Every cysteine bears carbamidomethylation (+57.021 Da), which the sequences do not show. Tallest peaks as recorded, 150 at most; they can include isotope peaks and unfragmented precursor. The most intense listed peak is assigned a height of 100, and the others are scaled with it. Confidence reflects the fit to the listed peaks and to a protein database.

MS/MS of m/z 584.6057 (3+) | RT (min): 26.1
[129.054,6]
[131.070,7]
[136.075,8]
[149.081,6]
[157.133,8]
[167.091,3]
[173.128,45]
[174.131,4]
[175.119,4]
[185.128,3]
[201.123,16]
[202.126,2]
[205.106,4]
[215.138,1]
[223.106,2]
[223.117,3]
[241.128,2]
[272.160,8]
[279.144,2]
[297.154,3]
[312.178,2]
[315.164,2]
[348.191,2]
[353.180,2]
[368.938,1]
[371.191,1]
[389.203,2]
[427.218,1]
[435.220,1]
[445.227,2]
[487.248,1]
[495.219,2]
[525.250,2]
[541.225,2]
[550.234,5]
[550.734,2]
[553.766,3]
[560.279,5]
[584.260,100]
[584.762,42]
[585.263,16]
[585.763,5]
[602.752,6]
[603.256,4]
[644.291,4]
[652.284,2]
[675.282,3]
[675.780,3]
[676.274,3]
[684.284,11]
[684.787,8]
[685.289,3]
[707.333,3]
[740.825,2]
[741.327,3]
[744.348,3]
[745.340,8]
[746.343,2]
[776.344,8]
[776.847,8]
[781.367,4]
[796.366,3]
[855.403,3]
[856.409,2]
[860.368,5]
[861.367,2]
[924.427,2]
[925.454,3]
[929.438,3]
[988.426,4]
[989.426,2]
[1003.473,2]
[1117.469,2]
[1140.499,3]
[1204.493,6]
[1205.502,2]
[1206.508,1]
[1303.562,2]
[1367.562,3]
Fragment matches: 173.128 = a2 | 201.123 = b2 | 684.284 = y11++ | 136.075 = imm(Y) | 684.787 = y11++ isotope | 272.160 = b3 | 776.344 = y13++ | 745.340 = y6 | 776.847 = y13++ isotope | 157.133 = int AI-CO | 1204.493 = y10 | 602.752 = y10++ | 860.368 = y7 | 550.234 = y9-H2O++ | 988.426 = y8 | 175.119 = y1 | 603.256 = y10++ isotope | 644.291 = y5 | 174.131 = a2 isotope | 185.128 = int AI | 1140.499 = y10-CH4SO | 1367.562 = y11 | 675.282 = y11-H2O++ | 685.289 = y11++ 2nd isotope | 744.348 = y13-CH4SO++ | 741.327 = y12++ isotope | 796.366 = y7-CH4SO | 675.780 = y11-H2O++ isotope | 550.734 = y9-H2O++ isotope | 312.178 = y2 | 1205.502 = y10 isotope | 746.343 = y6 isotope | 740.825 = y12++ | 924.427 = y8-CH4SO | 989.426 = y8 isotope | 348.191 = int AIY | 861.367 = y7 isotope | 652.284 = y11-CH4SO++ | 1117.469 = y9 | 202.126 = b2 isotope | 1303.562 = y11-CH4SO | 1206.508 = y10 2nd isotope | 435.220 = int AIYS
Peptide matches:
1) TVAIYSEQDTGQM[+15.9949]HR (confidence 0.99)
Theoretical neutral mass: 1750.7944 Da
Precursor error: +0.5 ppm
Matched intensity: 47%
Bond coverage: 11 of 14
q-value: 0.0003
Protein: Pyruvate carboxylase, mitochondrial (PC, P11498)
Residues: 63-77
Protein's organism: Homo sapiens
Stretches of unproven order: T1-V2, G11-M13

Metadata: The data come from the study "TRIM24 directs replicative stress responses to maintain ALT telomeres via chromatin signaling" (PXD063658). Source species: Homo sapiens. The proteins were cleaved with trypsin. Instrument: Orbitrap Fusion Lumos, HCD.